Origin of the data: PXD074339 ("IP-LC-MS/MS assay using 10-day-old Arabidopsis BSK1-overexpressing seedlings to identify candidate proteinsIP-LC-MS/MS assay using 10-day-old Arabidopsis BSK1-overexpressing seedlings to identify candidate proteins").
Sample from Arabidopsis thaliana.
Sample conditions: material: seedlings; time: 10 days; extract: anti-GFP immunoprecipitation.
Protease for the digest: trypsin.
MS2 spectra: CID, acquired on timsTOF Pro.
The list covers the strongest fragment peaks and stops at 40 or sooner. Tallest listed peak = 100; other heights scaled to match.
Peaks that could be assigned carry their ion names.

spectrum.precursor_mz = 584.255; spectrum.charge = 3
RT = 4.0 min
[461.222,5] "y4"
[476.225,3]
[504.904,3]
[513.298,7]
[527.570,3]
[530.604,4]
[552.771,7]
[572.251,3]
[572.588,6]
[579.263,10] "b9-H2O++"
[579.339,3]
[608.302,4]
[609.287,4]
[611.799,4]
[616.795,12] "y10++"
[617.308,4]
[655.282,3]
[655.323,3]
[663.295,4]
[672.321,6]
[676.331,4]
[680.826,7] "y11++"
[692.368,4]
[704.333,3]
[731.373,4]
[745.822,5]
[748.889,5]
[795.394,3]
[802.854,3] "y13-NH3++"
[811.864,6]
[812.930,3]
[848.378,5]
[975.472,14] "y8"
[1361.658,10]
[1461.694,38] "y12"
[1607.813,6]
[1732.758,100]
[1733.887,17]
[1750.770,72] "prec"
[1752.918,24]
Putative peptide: EC[Carbamidomethyl]TQQEKDRDGC[Carbamidomethyl]PK
ID confidence: fairly confident, 90%
Molecular formula: C67H111N23O28S2 | Share of listed intensity explained: 37% | From protein: PHD finger-like domain-containing protein 5B (At1g07170, Q0WMV8) | Residues: 74-87 | Organism: Arabidopsis thaliana | Stretches of unproven order: E1-C2, Q5-E6, K7-D10, G11-K14